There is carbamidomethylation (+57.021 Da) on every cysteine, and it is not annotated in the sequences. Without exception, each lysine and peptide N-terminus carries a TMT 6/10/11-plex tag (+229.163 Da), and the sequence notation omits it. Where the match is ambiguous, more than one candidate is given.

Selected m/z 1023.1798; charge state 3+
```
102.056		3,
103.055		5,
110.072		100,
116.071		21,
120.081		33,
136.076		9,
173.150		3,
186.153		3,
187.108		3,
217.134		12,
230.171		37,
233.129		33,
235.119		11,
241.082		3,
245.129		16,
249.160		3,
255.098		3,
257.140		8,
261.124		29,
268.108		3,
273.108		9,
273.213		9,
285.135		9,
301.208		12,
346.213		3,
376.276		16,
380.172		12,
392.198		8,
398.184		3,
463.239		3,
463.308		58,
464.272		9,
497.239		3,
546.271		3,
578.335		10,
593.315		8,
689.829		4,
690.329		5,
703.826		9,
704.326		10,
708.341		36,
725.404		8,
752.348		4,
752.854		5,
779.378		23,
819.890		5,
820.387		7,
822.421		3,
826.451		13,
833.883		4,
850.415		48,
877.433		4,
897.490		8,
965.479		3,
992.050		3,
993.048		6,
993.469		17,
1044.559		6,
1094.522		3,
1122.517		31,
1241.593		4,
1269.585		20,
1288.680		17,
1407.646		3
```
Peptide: AYEDAAE[+14.0157]EFHPYIPFFATFDSK [0.90]
Modifications: methylation on E7 | Monoisotopic mass: 3066.5057 Da | Mass error: +3.9 ppm | Cleavages seen: 20 of 21 | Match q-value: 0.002 | Protein: Calsequestrin-1 (Casq1, O09165) | Position in protein: 196-217 | Taxon: Mus musculus | Precursor neutral mass: 3066.518 Da
Peak assignments: imm E (102.06) | imm H (110.07) | imm F (120.08) | imm Y (136.08) | int PF-CO (217.13) | cleaved tag (230.17) | int PY-CO (233.13) | int HP (235.12) | int PF (245.13) | int E[+14.0157]E-H2O (255.10) | int FH-CO (257.14) | int PY (261.12) | int E[+14.0157]E (273.11) | a1 (273.21) | int FH (285.14) | b1 (301.21) | y1 (376.28) | int PFF (392.20) | int HPY (398.18) | y2 (463.31) | b2 (464.27) | y3 (578.34) | b3 (593.32) | b4-H2O (690.33) | b10²⁺ (703.83) | b10²⁺ 13C (704.33) | b4 (708.34) | y4 (725.40) | b11²⁺ (752.35) | b11²⁺ 13C (752.85) | b5 (779.38) | a6 (822.42) | y5 (826.45) | b12²⁺ (833.88) | b6 (850.42) | y6 (897.49) | a7 (965.48) | b7 (993.47) | y7 (1044.56) | a8 (1094.52) | b8 (1122.52) | a9 (1241.59) | b9 (1269.59) | y9 (1288.68)

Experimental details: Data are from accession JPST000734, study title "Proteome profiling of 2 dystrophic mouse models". Origin (species): Mus musculus. Muscle cryosections lysed in SDS, filter-aided digestion with trypsin, TMT10plex labelling, IPG-IEF pH 3.7-4.9 peptide fractionation; nanoLC C18 with DMSO/formic acid gradient, Q Exactive data-dependent top-5 HCD. The sample: strain: C57BL/6 background; material: tibialis anterior muscle; health: mixed: healthy and Duchenne muscular dystrophy models; time: 80 weeks of age; multiplexed genotypes: wild type, mdx, mdx52 (3 mice each); fraction: IEF fraction 40. Peptides were generated by digestion with trypsin. Measured on Q Exactive (HCD).